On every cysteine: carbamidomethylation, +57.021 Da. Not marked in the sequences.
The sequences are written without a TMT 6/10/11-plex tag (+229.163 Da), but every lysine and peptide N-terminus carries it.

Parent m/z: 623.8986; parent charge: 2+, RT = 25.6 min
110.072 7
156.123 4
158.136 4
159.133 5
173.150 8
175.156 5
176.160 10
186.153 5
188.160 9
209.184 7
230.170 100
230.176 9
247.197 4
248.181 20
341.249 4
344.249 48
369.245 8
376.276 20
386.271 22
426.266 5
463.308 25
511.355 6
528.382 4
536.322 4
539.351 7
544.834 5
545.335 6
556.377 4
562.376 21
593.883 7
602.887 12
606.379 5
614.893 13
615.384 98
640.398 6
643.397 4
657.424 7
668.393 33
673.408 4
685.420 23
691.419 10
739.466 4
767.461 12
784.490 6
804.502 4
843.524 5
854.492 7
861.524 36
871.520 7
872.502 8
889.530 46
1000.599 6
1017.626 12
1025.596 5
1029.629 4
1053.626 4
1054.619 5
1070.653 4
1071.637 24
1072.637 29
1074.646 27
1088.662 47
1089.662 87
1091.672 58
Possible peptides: {"RGLEVSK": "99%"}
Molecular formula: C49[13C]8H101N13[15N]2O15
Mass error: +1.3 ppm
Bonds covered: 6 of 6
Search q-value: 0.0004
Source protein: Coronin-1B (CORO1B, Q9BR76)
Residues: 325-331
Fragment assignments:
110.072 7 ?
156.123 4 ?
158.136 4 ?
159.133 5 ?
173.150 8 ?
175.156 5 ?
176.160 10 ?
186.153 5 ?
188.160 9 ?
209.184 7 ?
230.170 100 tag ion
230.176 9 ?
247.197 4 ?
248.181 20 ?
341.249 4 ?
344.249 48 ?
369.245 8 ?
376.276 20 y1
386.271 22 b1
426.266 5 b2-NH3
463.308 25 y2
511.355 6 ?
528.382 4 a3
536.322 4 ?
539.351 7 b3-NH3
544.834 5 ?
545.335 6 ?
556.377 4 b3
562.376 21 y3
593.883 7 ?
602.887 12 ?
606.379 5 ?
614.893 13 p-H2O++
615.384 98 p-NH3++
640.398 6 ?
643.397 4 ?
657.424 7 a4
668.393 33 b4-NH3
673.408 4 y4-H2O
685.420 23 b4
691.419 10 y4
739.466 4 ?
767.461 12 b5-NH3
784.490 6 b5
804.502 4 y5
843.524 5 a6
854.492 7 b6-NH3
861.524 36 y6
871.520 7 b6
872.502 8 ?
889.530 46 ?
1000.599 6 ?
1017.626 12 ?
1025.596 5 ?
1029.629 4 ?
1053.626 4 ?
1054.619 5 ?
1070.653 4 ?
1071.637 24 ?
1072.637 29 ?
1074.646 27 ?
1088.662 47 ?
1089.662 87 ?
1091.672 58 ?

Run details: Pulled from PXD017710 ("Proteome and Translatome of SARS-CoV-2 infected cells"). The sample was obtained from Homo sapiens. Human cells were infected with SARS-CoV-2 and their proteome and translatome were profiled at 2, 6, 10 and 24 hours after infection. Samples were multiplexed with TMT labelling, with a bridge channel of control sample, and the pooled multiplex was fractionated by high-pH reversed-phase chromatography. The sample: run type: fraction series; material: cells; fraction: 5. The digestion used trypsin. Acquired on Q Exactive HF with HCD.